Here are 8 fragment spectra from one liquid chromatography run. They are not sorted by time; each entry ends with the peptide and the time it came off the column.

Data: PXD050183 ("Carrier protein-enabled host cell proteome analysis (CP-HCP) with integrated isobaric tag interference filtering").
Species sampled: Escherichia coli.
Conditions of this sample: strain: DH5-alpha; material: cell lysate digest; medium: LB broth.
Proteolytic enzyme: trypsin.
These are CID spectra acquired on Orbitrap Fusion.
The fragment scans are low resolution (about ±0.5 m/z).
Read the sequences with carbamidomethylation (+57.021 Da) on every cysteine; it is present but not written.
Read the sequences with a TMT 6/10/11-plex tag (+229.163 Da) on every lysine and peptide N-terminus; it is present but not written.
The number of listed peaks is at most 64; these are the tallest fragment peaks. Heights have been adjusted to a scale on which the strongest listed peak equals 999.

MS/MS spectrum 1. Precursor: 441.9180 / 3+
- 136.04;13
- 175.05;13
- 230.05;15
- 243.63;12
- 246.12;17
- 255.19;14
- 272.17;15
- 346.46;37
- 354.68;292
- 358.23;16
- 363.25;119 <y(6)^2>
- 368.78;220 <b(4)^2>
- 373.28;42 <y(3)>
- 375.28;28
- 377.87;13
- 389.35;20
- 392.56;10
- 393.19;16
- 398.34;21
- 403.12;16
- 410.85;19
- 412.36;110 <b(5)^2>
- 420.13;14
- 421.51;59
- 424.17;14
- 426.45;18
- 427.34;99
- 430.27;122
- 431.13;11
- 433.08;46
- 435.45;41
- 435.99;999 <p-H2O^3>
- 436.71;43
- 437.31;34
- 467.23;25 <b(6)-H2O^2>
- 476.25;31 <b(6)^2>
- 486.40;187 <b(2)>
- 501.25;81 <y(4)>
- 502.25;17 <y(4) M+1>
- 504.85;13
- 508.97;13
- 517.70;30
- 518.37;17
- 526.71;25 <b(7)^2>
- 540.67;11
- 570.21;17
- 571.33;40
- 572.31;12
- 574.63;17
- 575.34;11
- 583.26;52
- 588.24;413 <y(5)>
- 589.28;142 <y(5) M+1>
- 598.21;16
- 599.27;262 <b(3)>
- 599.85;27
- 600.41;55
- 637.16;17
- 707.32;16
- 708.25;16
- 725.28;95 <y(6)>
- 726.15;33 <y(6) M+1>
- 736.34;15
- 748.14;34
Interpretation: QQLHSQTPR 0.99
RT (min): 7.7

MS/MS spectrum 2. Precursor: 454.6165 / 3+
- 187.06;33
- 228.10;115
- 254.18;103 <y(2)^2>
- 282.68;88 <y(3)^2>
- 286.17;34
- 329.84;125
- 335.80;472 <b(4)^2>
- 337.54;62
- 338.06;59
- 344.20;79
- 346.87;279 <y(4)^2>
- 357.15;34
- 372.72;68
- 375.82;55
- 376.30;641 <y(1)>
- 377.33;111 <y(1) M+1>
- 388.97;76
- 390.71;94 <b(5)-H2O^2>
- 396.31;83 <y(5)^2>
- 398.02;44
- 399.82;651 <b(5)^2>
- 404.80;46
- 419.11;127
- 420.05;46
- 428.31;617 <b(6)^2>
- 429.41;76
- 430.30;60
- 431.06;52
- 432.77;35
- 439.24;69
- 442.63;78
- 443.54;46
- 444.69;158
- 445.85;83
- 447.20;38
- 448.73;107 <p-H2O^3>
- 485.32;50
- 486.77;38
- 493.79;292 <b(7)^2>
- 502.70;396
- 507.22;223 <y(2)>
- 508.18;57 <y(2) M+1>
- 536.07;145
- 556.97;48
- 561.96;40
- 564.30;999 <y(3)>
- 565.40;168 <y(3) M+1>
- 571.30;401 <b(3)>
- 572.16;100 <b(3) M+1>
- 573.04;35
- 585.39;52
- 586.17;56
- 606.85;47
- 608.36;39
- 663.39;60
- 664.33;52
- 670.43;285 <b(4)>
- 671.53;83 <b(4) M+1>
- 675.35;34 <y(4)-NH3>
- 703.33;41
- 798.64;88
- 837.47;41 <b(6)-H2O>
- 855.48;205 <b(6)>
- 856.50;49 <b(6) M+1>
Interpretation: VLEVQGMK 0.99
RT (min): 27.6

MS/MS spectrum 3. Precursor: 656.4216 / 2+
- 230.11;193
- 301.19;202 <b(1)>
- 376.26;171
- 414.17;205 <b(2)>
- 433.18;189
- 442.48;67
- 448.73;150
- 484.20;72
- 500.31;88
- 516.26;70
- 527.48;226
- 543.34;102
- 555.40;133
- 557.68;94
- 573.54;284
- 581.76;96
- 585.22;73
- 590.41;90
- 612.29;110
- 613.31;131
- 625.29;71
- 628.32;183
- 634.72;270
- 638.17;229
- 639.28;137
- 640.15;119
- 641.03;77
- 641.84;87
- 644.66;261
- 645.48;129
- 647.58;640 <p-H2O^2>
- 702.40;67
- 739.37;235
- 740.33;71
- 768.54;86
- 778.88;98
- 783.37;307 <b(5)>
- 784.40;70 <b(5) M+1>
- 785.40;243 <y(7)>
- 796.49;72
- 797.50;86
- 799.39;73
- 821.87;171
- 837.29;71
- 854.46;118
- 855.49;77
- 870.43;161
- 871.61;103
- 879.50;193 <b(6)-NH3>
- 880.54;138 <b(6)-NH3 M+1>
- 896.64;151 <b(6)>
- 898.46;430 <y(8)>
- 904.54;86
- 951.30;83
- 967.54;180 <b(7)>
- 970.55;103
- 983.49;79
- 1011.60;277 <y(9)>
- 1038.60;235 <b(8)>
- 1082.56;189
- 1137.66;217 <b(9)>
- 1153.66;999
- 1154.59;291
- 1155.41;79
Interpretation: AILQQIAAVR 0.99
RT (min): 53.0

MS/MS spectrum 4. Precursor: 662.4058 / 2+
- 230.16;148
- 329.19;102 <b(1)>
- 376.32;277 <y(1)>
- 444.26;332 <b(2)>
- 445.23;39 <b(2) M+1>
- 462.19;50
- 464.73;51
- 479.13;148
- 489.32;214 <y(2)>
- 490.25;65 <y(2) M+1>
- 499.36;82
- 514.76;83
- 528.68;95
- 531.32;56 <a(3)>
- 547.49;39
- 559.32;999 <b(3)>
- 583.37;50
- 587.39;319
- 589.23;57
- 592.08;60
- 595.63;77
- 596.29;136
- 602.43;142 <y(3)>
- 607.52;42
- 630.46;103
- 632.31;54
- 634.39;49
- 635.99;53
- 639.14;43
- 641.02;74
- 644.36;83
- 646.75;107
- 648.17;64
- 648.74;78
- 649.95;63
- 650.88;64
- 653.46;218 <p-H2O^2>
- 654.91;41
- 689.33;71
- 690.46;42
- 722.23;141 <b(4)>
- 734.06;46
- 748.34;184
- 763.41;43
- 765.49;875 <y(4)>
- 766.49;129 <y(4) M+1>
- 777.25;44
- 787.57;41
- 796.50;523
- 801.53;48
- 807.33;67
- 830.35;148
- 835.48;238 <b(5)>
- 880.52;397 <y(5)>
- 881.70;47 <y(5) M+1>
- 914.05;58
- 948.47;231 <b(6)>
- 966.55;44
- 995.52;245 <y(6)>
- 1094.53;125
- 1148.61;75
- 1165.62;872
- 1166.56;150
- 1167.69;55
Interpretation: VDDYIIK 0.99
RT (min): 31.4

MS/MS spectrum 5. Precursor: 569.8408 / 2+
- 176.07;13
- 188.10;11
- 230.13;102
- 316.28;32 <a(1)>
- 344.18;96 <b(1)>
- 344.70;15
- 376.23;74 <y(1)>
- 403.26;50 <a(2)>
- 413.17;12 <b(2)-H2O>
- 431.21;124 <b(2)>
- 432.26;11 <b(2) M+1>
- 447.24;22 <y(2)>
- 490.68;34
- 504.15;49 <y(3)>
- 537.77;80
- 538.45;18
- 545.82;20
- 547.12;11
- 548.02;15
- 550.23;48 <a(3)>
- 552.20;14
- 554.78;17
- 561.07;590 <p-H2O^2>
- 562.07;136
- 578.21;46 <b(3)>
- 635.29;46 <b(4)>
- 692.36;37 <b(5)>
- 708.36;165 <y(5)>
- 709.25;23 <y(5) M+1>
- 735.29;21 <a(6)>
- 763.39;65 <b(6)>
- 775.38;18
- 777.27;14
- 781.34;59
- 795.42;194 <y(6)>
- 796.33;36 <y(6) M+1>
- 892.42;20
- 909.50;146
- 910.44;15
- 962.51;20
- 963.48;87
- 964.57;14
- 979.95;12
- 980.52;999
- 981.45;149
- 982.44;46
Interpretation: NSFGGAK 0.99
RT (min): 15.7

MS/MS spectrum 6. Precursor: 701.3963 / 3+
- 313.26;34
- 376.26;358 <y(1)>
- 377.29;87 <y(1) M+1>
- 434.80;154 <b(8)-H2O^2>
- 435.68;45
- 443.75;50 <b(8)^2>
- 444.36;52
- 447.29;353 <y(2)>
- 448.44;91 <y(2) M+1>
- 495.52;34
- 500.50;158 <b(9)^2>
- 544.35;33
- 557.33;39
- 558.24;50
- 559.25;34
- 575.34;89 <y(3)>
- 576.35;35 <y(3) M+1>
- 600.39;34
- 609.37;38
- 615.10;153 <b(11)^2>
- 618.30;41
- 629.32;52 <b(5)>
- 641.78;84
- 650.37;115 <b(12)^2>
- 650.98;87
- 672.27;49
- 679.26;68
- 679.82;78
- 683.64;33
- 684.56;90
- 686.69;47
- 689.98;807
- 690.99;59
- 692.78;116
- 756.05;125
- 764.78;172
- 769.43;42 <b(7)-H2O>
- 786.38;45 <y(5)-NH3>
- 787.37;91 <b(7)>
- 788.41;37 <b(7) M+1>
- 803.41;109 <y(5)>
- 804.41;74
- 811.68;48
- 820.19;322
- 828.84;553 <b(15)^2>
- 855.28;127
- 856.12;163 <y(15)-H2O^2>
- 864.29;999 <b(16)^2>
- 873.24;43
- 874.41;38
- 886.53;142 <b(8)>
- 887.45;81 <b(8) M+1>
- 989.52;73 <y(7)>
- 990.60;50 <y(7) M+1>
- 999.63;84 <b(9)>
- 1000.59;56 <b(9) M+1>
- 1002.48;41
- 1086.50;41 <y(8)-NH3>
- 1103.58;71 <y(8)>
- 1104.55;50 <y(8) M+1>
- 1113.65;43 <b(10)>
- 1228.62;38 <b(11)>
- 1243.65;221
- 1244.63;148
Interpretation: SGALAGTVLNDANNQAK 0.99
RT (min): 23.0

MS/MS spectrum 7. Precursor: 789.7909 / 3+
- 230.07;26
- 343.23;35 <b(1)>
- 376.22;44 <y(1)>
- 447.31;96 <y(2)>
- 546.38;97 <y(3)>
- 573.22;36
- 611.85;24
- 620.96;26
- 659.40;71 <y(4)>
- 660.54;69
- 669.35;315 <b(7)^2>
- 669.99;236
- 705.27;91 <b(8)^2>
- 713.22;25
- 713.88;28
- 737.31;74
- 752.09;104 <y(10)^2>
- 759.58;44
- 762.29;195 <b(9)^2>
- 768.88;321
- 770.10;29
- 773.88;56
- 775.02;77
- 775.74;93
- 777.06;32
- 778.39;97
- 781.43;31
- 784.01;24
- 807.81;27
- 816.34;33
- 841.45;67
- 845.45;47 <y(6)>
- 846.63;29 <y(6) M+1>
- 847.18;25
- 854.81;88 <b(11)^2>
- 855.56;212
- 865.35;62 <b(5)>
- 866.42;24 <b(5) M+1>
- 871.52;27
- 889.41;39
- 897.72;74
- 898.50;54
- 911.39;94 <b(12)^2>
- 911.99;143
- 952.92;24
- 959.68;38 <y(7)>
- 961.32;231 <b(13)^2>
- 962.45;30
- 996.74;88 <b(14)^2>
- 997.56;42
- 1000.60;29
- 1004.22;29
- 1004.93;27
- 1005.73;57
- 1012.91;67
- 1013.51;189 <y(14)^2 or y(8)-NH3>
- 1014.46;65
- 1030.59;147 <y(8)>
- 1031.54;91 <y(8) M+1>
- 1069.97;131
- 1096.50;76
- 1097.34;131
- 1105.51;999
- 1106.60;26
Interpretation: ITEYEKDANGELVAK 0.99
RT (min): 24.1

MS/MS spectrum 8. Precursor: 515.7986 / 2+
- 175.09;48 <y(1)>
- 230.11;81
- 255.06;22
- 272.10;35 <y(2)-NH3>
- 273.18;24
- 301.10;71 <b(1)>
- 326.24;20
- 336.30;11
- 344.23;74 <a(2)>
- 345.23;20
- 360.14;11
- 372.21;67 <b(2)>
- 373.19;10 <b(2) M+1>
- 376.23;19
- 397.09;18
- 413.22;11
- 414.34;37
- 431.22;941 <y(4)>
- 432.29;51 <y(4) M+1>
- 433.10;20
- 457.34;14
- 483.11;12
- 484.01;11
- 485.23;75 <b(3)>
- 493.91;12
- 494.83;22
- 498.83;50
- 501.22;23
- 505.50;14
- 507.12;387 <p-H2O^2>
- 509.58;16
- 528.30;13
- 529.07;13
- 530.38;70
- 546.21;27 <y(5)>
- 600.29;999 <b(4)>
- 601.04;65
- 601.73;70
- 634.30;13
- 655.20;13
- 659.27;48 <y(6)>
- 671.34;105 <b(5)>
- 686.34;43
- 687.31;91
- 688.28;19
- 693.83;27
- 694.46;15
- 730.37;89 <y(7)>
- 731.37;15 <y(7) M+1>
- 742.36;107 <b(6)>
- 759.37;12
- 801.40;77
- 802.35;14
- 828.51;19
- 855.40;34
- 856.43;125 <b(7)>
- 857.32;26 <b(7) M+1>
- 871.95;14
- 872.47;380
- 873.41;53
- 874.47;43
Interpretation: AAIDAANR 0.99
RT (min): 10.3